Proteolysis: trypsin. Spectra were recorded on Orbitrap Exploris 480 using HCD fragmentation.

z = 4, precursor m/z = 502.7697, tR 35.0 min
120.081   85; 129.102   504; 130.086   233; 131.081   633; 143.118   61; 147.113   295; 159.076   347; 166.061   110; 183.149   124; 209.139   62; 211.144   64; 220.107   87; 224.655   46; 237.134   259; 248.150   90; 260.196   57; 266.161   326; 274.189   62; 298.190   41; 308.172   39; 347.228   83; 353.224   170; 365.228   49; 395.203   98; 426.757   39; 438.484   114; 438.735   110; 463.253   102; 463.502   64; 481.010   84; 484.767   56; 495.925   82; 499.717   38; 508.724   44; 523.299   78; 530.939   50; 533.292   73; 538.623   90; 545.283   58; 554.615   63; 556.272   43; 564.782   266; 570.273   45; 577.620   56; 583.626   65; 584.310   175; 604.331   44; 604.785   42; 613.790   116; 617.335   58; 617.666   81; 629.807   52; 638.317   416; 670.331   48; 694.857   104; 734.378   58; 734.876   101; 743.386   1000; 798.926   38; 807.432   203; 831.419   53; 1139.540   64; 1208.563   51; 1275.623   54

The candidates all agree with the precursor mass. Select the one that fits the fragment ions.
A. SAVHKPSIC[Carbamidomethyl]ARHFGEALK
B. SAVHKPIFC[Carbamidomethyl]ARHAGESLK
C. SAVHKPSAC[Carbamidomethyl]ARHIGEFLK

Candidate B, SAVHKPIFC[Carbamidomethyl]ARHAGESLK. Series b and y, matched ions: 14 for A, 22 for B and 13 for C.

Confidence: 99%
Fragment assignments:
120.081 → F immonium
129.102 → y1-H2O
130.086 → y1-NH3
131.081 → a2
147.113 → y1
159.076 → b2
183.149 → internal-PI-CO
209.139 → internal-VH-CO
211.144 → internal-PI
237.134 → internal-VH
260.196 → y2
266.161 → internal-HK
308.172 → internal-AVH
347.228 → y3
365.228 → internal-VHK
395.203 → b4
438.484 → y15⁴⁺
438.735 → y15⁴⁺ isotope
463.253 → y16⁴⁺
463.502 → y16⁴⁺ isotope
481.010 → y17⁴⁺
484.767 → y9²⁺
495.925 → y13³⁺
523.299 → b5
533.292 → y5
538.623 → y14³⁺
554.615 → b15³⁺
556.272 → y10-NH3²⁺
564.782 → y10²⁺
583.626 → b16³⁺
584.310 → y15³⁺
604.331 → y6
617.335 → y16³⁺
617.666 → y16³⁺ isotope
629.807 → y11-NH3²⁺
638.317 → y11²⁺
694.857 → y12²⁺
734.378 → y13-H2O²⁺
734.876 → y13-NH3²⁺
743.386 → y13²⁺
807.432 → y14²⁺
831.419 → b15²⁺
1275.623 → y11